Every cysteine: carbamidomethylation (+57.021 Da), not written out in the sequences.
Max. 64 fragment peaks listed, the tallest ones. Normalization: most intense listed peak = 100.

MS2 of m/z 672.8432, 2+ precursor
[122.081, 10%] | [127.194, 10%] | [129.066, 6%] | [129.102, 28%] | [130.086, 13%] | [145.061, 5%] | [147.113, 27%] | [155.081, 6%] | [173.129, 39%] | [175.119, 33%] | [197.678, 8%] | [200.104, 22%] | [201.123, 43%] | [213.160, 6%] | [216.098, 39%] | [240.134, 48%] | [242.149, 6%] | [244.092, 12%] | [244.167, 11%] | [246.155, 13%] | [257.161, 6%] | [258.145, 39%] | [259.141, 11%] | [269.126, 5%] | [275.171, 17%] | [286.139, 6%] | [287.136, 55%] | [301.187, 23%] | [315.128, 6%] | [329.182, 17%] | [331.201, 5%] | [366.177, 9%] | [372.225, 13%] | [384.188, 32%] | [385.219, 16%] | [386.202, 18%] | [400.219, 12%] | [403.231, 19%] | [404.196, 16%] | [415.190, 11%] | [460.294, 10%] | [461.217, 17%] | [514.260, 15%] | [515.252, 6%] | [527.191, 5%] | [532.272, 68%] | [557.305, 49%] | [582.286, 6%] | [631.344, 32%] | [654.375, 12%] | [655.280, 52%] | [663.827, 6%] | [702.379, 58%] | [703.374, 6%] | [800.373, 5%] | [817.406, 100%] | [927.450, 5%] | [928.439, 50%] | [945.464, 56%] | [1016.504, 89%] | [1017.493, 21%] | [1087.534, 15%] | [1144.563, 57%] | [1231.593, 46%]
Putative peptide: ISGAAQDAVEQQK
Est. probability: 99%
Runners-up: nothing close
Modified residues: none
Formula: C55H93N17O22
Theoretical neutral mass: 1343.6681 Da
Error: +2.8 ppm
Bonds covered: 12 of 12
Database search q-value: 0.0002
Order not shown by the fragments: none
Explained peaks:
147.113,y(1)
275.171,y(2)
403.231,y(3)
532.272,y(4)
631.344,y(5)
702.379,y(6)
817.406,y(7)
945.464,y(8)
1016.504,y(9)
1087.534,y(10)
1144.563,y(11)
1231.593,y(12)
201.123,b(2)
258.145,b(3)
329.182,b(4)
400.219,b(5)
129.102,y(1)-H2O
130.086,y(1)-NH3
257.161,y(2)-H2O
385.219,y(3)-H2O
386.202,y(3)-NH3
514.260,y(4)-H2O
515.252,y(4)-NH3
800.373,y(7)-NH3
927.450,y(8)-H2O
928.439,y(8)-NH3
240.134,b(3)-H2O
173.129,a(2)
301.187,a(4)
372.225,a(5)
129.066,int(GA)
145.061,int(SG)
200.104,int(AQ)
216.098,int(SGA)
244.092,int(QD)
286.139,int(DAV)
287.136,int(SGAA)
315.128,int(AQD)

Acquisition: Proteolysis was carried out with trypsin. Fragment ions were generated by HCD.